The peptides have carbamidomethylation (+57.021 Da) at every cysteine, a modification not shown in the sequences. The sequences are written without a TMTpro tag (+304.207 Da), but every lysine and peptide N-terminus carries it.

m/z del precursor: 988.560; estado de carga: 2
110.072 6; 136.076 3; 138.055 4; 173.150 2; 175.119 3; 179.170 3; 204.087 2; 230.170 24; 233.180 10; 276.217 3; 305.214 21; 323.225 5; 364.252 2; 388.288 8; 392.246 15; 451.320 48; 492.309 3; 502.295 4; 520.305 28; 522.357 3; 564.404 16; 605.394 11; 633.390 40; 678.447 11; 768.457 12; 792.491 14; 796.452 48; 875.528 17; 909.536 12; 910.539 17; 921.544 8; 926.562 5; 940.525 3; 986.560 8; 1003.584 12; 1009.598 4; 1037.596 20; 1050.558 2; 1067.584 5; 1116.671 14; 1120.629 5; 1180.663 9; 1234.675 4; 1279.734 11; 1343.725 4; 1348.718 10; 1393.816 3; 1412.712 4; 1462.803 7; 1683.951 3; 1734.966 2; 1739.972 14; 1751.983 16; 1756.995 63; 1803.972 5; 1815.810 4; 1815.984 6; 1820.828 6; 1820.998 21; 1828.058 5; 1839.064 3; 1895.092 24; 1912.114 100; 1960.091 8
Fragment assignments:
451.320  y1
564.404  y2
678.447  y3
792.491  y4
1067.584  y6
1180.663  y7
1343.725  y8
392.246  b1
520.305  b2
633.390  b3
796.452  b4
909.536  b5
1037.596  b6
1412.712  b9
875.528  y5-CH4SO
1003.584  y6-CH4SO
1050.558  y6-NH3
1116.671  y7-CH4SO
1279.734  y8-CH4SO
502.295  b2-H2O
1120.629  b7-CH4SO
1234.675  b8-CH4SO
1348.718  b9-CH4SO
364.252  a1
492.309  a2
605.394  a3
768.457  a4
1009.598  a6
136.076  immonium Y
305.214  whole tag
Suggested sequence: SQLYLQM[Oxidation]NNLK [secure]
Mods: oxidation on M7
Chemical formula: C75[13C]14H148N18[15N]4O25S
Backbone bonds with an ion: 10 of 10
Precursor neutral mass: 1975.105 Da
Residues whose order the peaks leave open: none

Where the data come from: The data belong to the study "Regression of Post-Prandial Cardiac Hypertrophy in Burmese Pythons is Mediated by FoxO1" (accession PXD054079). The specimen is from Python bivittatus. The proteins were cleaved with trypsin. Measurements were performed with Q Exactive HF-X as the instrument. The software merged each recognised isotope cluster into one peak at charge 1.